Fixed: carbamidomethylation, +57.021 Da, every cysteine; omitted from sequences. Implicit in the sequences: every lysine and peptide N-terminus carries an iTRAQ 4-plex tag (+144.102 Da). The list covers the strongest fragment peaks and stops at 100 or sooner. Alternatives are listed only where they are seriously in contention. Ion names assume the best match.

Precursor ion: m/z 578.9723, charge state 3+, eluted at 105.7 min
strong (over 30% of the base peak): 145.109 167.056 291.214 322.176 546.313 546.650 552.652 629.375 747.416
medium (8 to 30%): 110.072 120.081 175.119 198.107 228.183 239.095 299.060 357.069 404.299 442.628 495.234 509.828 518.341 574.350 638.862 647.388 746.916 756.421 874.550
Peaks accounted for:
291.214	y1
404.299	y2
518.341	y3
647.388	y4
509.828	y6++
574.350	y7++
638.862	y8++
495.234	b5++
629.375	y4-H2O
546.313	p-H3PO4+++
120.081	imm F
145.109	whole tag
546.650	p-H3PO4+++ isotope
Top hit: S[Phospho]FEEKVENLK - 99%
Modifications: phosphorylation on S1; Chemical formula: C66[13C]9H124N16[15N]3O25P; Monoisotopic mass: 1733.8966 Da; Matched intensity: 55%; Protein match: Tumor protein D52 (Tpd52, Q62393); Organism: Mus musculus; Precursor neutral mass: 1733.895 Da; Order taken from the database: S1-F2

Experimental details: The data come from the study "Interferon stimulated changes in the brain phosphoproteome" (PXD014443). The material is from Mus musculus. The sample: material: primary astrocytes; extract: singly phosphorylated peptides; fraction: 2. The protein sample was treated with trypsin for digestion. Analysis was carried out on Q Exactive.